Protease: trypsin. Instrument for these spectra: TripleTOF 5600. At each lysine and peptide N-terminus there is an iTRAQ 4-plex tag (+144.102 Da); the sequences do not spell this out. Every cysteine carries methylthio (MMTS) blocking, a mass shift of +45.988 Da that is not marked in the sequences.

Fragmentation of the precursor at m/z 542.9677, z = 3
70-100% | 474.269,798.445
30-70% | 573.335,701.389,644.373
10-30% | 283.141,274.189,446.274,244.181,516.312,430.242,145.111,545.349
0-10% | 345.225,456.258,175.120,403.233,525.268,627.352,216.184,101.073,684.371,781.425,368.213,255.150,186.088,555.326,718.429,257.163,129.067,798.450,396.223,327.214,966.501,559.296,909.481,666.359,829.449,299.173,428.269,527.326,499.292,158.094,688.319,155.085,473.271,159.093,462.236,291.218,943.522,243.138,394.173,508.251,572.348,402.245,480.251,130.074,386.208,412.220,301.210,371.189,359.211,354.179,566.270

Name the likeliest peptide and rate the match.
VTEVAGQPGQLEVR - 0.99

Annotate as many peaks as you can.
175.120: y1
274.189: y2
403.233: y3
516.312: y4
798.445: y7
244.181: b1
345.225: b2
474.269: b3
573.335: b4
644.373: b5
701.389: b6
829.449: b7
158.094: y1-NH3
257.163: y2-NH3
386.208: y3-NH3
499.292: y4-NH3
627.352: y5-NH3
684.371: y6-NH3
781.425: y7-NH3
327.214: b2-H2O
456.258: b3-H2O
555.326: b4-H2O
909.481: b8-NH3
966.501: b9-NH3
216.184: a1
446.274: a3
101.073: internal-AG-CO
129.067: internal-AG
186.088: internal-GQ
283.141: internal-GQP
299.173: internal-GQL
354.179: internal-AGQP
396.223: internal-PGQL
525.268: internal-PGQLE

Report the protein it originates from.
Dihydrolipoamide acetyltransferase component of pyruvate dehydrogenase complex (DN052_11580, A0A2W1K2N6), residues 751 to 764.